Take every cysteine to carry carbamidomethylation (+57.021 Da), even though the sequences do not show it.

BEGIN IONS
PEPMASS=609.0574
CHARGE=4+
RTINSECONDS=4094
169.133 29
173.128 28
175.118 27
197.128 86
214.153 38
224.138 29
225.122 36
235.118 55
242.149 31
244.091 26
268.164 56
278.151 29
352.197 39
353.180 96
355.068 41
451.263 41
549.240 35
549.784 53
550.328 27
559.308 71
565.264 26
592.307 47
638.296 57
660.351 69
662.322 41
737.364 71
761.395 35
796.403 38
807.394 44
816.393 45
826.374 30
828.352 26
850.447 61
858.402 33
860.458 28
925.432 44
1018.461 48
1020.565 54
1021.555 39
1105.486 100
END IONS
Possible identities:
1. QLQVVPHEGGALVSSDSHSNLMK [highly likely, 90%]
Modified residues: none
Elemental formula: C103H169N31O35S
Monoisotopic mass: 2432.2118 Da
Explained intensity: 40%
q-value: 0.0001
Source protein: SHSP domain-containing protein (MEDL_36713, A0A8S3SYN5)
Position in protein: 144-166
Residues the ladder does not order: Q1-L2, Q3-V13, S15-D16, S17-H18, S19-L21, M22-K23
Assigned peaks: a2 at 214.153, b2-H2O at 224.138, b2-NH3 at 225.122, b2 at 242.149, internal-EGG at 244.091, y2 at 278.151, b3-H2O at 352.197, b3-NH3 at 353.180, b4-H2O at 451.263, internal-PHEGGA at 549.240, b11-H2O++ at 549.784, b5-H2O at 550.328, y5 at 592.307, y7 at 816.393, y9 at 1018.461, y10 at 1105.486

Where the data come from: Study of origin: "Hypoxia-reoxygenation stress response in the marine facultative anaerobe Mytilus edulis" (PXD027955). The origin of the sample is Mytilus edulis. Digestion: trypsin. Which instrument? Q Exactive.